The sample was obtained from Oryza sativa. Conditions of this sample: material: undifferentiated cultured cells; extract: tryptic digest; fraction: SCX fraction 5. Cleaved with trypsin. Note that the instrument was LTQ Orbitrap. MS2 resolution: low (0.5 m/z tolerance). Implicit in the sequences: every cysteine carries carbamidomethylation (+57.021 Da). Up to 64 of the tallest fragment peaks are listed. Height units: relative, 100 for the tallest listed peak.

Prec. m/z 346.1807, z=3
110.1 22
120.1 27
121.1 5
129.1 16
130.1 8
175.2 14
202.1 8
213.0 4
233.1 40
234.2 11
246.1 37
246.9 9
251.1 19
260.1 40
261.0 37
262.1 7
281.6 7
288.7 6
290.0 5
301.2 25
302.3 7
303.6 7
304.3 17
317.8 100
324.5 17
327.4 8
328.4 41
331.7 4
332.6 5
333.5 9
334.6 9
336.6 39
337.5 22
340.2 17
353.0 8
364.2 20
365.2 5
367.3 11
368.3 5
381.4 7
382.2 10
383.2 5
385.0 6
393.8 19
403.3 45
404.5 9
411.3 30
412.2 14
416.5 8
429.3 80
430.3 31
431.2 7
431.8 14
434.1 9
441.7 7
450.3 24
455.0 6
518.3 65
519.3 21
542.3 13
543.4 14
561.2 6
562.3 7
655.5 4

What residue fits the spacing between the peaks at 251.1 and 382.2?
That is a gap of 131.1, so it matches methionine (M) (residue mass 131.0).

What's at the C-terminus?
Arginine, symbol R.

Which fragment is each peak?
* 175.2 = y(1)+
* 304.3 = y(2)+
* 403.3 = y(3)+
* 202.1 = y(3)++
* 518.3 = y(4)+
* 328.4 = y(5)++
* 393.8 = y(6)++
* 450.3 = y(7)++
* 251.1 = b(2)+
* 382.2 = b(3)+
* 317.8 = b(5)++
* 367.3 = b(6)++
* 431.8 = b(7)++
* 364.2 = b(3)-H2O+
* 260.1 = b(4)++ or y(4)++
* 340.2 = precursor-H2O+++
* 110.1 = imm H
* 365.2 = b(3)-H2O+ 13C
* 404.5 = y(3)+ 13C

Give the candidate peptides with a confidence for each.
HLMHDVER - very high, 99%

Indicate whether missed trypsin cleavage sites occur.
No missed cleavages.

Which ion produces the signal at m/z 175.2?
For m/z 175.2, the assignment is y(1)+: the last residue (R), charge 1+.